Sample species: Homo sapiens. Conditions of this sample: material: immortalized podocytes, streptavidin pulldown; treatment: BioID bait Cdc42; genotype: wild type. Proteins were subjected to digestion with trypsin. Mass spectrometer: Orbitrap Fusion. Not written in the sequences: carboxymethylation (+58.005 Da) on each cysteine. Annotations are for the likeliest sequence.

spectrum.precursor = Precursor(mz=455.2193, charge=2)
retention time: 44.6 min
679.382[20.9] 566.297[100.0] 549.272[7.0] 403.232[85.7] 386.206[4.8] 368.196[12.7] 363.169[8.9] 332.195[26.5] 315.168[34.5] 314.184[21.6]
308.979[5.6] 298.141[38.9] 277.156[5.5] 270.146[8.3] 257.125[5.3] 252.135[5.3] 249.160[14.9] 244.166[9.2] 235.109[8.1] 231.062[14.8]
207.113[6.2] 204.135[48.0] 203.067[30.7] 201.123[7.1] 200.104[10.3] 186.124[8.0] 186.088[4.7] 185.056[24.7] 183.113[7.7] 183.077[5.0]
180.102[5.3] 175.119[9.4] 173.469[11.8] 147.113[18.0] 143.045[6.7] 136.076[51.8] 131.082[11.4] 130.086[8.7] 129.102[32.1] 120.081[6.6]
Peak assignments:
m/z 147.113: y1
m/z 204.135: y2
m/z 332.195: y3
m/z 403.232: y4
m/z 566.297: y5
m/z 679.382: y6
m/z 231.062: b2
m/z 129.102: y1-H2O
m/z 130.086: y1-NH3
m/z 186.124: y2-H2O
m/z 314.184: y3-H2O
m/z 315.168: y3-NH3
m/z 386.206: y4-NH3
m/z 549.272: y5-NH3
m/z 203.067: a2
m/z 183.113: SL-H2O internal
m/z 186.088: QG internal
m/z 200.104: AQ internal
m/z 201.123: SL internal
m/z 207.113: YA-CO internal
m/z 235.109: YA internal
m/z 249.160: LY-CO internal
m/z 257.125: AQG internal
m/z 277.156: LY internal
m/z 363.169: YAQ internal
m/z 136.076: imm Y
Sequence: (+27.99)-DSLYAQGK - highly likely
Modified residues: formylation on the N-terminus
Calculated monoisotopic mass: 908.4240 Da
Explained intensity: 79%
Protein's organism: Homo sapiens